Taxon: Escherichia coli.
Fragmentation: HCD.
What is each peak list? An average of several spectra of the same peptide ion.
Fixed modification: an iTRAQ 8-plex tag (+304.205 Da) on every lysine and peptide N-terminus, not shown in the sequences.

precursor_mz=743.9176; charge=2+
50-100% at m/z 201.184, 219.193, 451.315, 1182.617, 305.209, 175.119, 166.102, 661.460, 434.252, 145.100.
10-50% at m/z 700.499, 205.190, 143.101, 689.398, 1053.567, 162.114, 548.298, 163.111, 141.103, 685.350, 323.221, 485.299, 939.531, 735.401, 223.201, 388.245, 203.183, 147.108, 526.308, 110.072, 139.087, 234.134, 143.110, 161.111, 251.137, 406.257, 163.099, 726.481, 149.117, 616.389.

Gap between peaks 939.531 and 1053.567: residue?
A residue mass of 114.043, that of asparagine (N), matches the observed gap of 114.036.

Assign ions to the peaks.
y(1) (175.119), y(7) (689.398), y(9) (939.531), y(10) (1053.567), b(1) (434.252), b(2) (548.298), b(3) (685.350), b(7)-H2O^2 (526.308), a(1) (406.257), p-NH3^2 (735.401), immonium H (110.072), cleaved tag (305.209)

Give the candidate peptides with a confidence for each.
ENHIIASGSVR
Chance of being right: 99%

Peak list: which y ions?
y1, y7, y9 and y10.